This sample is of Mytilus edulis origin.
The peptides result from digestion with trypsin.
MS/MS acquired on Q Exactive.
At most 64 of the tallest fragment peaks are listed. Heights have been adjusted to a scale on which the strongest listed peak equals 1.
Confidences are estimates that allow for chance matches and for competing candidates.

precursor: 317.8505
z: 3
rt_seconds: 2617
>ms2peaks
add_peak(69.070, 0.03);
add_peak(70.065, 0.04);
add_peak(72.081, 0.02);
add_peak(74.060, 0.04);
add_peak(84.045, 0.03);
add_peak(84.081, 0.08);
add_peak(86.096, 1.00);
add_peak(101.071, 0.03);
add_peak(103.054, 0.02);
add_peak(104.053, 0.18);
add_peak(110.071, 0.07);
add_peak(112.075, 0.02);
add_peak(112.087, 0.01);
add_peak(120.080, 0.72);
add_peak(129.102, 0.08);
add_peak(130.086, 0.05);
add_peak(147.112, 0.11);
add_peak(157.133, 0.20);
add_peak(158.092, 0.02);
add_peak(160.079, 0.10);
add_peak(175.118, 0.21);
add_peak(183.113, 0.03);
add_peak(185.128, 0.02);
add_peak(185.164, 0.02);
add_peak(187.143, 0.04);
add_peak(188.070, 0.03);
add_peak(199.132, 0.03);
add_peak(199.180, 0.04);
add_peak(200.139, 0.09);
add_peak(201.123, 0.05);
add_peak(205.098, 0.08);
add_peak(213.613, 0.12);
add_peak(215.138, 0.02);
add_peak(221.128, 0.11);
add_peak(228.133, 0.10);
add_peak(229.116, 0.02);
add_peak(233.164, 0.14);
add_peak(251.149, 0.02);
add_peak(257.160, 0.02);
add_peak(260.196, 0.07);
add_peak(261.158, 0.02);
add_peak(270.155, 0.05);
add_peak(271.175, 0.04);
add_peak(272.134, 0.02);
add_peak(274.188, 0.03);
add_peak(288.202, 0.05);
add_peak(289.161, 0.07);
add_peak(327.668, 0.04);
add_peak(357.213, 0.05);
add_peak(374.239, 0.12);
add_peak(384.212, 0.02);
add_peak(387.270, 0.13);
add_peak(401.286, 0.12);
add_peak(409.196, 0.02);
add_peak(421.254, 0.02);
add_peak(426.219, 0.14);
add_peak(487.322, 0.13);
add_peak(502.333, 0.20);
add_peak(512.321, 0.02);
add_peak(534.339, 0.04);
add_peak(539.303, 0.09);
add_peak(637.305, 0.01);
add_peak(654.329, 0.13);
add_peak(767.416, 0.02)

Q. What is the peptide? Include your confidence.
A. AILDIHNR, high

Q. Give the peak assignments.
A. 86.096: imm L/I | 110.071: imm H | 112.087: imm R-17 | 157.133: a2 | 158.092: y1-17 | 175.118: y1 | 185.128: b2 | 201.123: int LD-28 | 205.098: y3-17^2+ | 213.613: y3^2+ | 229.116: int LD | 251.149: int IH | 270.155: y4^2+ | 272.134: y2-17 | 289.161: y2 | 327.668: y5^2+ | 384.212: y6^2+ | 409.196: y3-17 | 426.219: y3 | 539.303: y4 | 637.305: y5-17 | 654.329: y5 | 767.416: y6

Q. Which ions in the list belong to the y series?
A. y1, y2, y3, y4, y5 and y6.

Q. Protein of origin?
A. FAM126 (MEDL_53414, A0A8S3U5U8), residues 285 to 292 (not unique: other genes encoding it, 1).

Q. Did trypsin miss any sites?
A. No site was missed.